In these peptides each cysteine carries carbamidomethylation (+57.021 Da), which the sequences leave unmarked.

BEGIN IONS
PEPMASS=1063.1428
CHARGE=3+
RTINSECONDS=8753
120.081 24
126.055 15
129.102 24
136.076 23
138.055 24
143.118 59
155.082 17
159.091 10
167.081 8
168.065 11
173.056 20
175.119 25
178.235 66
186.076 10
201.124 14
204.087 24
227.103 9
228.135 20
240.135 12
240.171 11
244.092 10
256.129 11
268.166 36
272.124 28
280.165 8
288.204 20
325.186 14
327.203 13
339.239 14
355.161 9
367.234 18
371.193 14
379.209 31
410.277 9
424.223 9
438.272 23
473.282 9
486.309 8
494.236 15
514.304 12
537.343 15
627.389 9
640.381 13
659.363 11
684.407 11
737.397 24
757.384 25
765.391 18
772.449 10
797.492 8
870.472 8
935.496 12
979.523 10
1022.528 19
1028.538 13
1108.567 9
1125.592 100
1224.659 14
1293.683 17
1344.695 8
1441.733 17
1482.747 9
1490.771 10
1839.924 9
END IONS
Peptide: (+43.01)-EVVTSEDGSDCPEAM(+15.99)DLGTLSGIGTLDGFR (prob. 25%); else (+43.01)-EVVTSEDGSDCP(+15.99)EAMDLGTLSGIGTLDGFR (prob. 10%); else anything else (prob. 65%)
Peak identities under the best match: 120.081 [imm F], 173.056 [b(1)+], 175.119 [y(1)+], 272.124 [b(2)+], 371.193 [b(3)+], 379.209 [y(3)+], 494.236 [y(4)+], 765.391 [y(7)+], 935.496 [y(9)+], 1022.528 [y(10)+], 1293.683 [y(13)+]

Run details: Source species: Homo sapiens. The sample: material: nucleus pulposus; treatment: ex vivo explant culture with heavy arginine and lysine in hypoxia (1% oxygen); time: 7 days; medium: arginine- and lysine-free alpha-MEM with 10% dialysed FBS, Arg6 and Lys4. The digest was prepared with trypsin. Spectra from Orbitrap Fusion Lumos, fragmentation method HCD.